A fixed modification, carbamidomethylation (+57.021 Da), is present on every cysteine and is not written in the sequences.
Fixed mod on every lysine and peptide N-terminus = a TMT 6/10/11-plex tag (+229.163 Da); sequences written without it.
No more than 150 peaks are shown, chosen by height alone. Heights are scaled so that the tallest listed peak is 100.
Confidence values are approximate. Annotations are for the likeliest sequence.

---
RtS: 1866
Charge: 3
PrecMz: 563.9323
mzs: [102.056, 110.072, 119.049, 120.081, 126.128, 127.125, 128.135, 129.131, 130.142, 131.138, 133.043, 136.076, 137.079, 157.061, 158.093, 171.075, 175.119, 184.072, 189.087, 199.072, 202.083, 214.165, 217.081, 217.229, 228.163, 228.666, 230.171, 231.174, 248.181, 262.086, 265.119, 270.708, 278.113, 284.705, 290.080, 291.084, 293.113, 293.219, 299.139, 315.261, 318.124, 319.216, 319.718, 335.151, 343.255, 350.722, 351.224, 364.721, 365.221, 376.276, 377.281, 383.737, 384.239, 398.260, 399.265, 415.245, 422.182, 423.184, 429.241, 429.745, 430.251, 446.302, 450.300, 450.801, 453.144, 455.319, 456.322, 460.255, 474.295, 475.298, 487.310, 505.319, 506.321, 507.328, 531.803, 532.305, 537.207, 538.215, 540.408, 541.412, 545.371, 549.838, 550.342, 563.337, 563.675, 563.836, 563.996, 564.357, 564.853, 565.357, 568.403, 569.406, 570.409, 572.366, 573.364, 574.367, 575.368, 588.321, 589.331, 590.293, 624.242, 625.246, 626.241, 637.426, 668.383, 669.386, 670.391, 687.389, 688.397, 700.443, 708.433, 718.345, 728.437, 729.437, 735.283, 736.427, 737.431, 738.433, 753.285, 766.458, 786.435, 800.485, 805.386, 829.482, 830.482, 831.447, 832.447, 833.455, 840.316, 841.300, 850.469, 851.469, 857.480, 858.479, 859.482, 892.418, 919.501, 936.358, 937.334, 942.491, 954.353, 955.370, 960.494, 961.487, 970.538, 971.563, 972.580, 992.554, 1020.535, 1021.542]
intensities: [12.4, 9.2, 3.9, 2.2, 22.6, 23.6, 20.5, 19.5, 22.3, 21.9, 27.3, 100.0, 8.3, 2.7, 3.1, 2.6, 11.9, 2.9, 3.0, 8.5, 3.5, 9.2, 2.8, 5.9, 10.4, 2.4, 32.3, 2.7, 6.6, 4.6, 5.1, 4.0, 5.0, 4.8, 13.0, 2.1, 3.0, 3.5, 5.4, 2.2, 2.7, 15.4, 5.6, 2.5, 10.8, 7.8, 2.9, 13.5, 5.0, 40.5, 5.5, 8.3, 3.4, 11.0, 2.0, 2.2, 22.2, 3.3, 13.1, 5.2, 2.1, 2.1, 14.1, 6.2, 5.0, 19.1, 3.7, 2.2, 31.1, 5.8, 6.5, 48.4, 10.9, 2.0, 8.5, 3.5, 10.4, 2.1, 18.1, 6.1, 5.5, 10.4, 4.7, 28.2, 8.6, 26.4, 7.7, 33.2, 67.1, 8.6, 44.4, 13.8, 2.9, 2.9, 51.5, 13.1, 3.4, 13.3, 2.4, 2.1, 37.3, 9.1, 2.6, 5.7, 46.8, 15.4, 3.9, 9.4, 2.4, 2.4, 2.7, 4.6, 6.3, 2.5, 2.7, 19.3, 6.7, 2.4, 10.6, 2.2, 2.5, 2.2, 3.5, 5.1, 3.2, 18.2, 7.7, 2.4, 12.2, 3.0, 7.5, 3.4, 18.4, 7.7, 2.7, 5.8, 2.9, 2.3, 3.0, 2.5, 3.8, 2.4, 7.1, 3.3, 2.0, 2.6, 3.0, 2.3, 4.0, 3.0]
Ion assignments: y1 +R 175.119; y2 +C 335.151; y3 +S 422.182; y4 +D 537.207; y5 +S 624.242; y6 +E 753.285; y7 +S 840.316; y8 +N 954.353; b1 +L 343.255; b2 +M 474.295; b3 +V 573.364; b4 +Y 736.427; b5 +N 850.469; y1-NH3 158.093; y2-NH3 318.124; y8-H2O 936.358; y8-NH3 937.334; b6-H2O 919.501; a1 315.261; a2 446.302; a3 545.371; a4 708.433; Imm-E 102.056; Imm-C(cam) 133.043; Imm-Y 136.076; cleaved tag 230.171; reporter ion 126.128; reporter ion 127.125; reporter ion 128.135; reporter ion 129.131; reporter ion 130.142; reporter ion 131.138; Imm-Y+i 137.079; cleaved tag+i 231.174; y3+i 423.184; b2+i 475.298; y4+i 538.215; b3+i 574.367; b3+2i 575.368; y5+i 625.246; b4+i 737.431; b4+2i 738.433; b5+i 851.469
Candidates, best first:
1. LMVYNSESDSCR	99%
Theoretical neutral mass: 1688.7701 Da; Error: +2.9 ppm; Intensity explained: 40%; Backbone bonds with an ion: 11 of 11; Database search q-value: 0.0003; Observed mass: 1688.775 Da

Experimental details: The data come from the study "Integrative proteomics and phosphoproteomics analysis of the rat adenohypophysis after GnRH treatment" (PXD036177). Biological source: Rattus norvegicus. Digestion protease: trypsin. Acquisition: HCD on Q Exactive HF.